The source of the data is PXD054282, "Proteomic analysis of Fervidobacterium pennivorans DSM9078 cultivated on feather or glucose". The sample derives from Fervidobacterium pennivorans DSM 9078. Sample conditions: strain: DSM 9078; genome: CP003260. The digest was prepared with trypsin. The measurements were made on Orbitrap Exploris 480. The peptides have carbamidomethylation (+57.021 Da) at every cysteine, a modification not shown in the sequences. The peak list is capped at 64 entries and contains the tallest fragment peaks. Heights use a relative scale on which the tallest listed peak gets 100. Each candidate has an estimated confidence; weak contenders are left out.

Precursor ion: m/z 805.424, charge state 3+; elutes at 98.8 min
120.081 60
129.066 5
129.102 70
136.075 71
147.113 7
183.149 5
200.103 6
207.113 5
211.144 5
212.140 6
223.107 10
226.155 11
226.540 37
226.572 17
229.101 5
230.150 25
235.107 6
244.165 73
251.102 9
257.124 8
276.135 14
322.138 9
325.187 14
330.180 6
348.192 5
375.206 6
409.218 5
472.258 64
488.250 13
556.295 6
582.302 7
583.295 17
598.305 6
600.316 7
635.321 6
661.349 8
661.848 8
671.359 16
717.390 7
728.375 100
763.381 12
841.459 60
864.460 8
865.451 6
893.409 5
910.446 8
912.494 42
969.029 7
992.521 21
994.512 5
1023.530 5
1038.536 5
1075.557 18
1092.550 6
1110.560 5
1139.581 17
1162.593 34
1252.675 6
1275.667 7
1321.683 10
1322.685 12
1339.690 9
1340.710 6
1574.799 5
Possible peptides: {"TKPLNYFQFLSYALGAQPMPK": "99%"}
Chemical formula: C115H172N26O29S; Intensity explained: 87%; Backbone bonds with an ion: 16 of 20; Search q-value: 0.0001; Organism: Fervidobacterium pennivorans; Stretches of unproven order: T1-K2, P3-Y6
Interpreted peaks: 120.081: imm F | 129.066: int. GA | 129.102: y1-H2O | 136.075: imm Y | 147.113: y1 | 183.149: int. PL-CO | 200.103: int. AQ | 207.113: int. YA-CO | 211.144: int. PL | 212.140: b2-H2O | 223.107: int. SY-CO | 226.155: y2-H2O | 229.101: int. PM | 230.150: b2 | 235.107: int. YA | 244.165: y2 | 251.102: int. SY | 257.124: int. GAQ | 276.135: int. FQ | 322.138: int. SYA | 325.187: int. PLN | 330.180: int. FLS-H2O | 348.192: int. FLS | 375.206: y3 | 472.258: y4 | 488.250: b8-NH3 2+ | 583.295: y5-NH3 | 600.316: y5 | 635.321: int. PLNYF | 661.349: b11-H2O 2+ | 661.848: b11-NH3 2+ | 671.359: y6 | 717.390: b6 | 728.375: y7 | 763.381: int. PLNYFQ | 841.459: y8 | 864.460: b7 | 912.494: y9 | 992.521: b8 | 1075.557: y10 | 1139.581: b9 | 1162.593: y11 | 1252.675: b10 | 1275.667: y12 | 1321.683: b11-H2O | 1322.685: b11-NH3 | 1339.690: b11